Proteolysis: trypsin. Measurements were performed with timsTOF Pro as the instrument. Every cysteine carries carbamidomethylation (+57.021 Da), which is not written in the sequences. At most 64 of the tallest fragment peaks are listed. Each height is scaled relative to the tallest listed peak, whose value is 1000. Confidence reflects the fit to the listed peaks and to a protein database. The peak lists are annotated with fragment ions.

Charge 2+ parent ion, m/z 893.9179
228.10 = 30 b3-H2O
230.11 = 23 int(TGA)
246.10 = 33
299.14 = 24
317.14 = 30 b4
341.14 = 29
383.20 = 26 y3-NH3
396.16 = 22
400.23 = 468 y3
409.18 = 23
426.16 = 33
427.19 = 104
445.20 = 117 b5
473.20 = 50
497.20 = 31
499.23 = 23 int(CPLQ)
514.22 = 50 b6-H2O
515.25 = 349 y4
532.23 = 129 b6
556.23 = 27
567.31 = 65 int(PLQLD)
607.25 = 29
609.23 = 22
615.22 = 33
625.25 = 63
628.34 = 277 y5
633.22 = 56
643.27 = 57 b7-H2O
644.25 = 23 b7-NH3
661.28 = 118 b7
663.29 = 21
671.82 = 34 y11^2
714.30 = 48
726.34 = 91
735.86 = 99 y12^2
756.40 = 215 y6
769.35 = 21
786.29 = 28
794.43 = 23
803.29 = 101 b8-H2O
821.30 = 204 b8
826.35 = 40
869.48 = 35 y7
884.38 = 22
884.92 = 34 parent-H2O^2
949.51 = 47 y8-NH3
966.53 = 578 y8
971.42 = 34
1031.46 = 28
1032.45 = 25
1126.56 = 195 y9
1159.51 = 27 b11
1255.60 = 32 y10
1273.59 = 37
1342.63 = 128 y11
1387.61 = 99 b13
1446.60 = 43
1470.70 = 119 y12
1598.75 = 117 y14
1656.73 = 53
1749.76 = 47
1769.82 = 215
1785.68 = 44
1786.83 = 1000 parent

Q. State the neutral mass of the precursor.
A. First m/z − 1.00728, then × 2: 1785.821 Da.

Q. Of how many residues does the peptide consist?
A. 16 amino acid residues.

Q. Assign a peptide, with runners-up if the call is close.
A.
  STGAQSECPLQLDPQR, 99%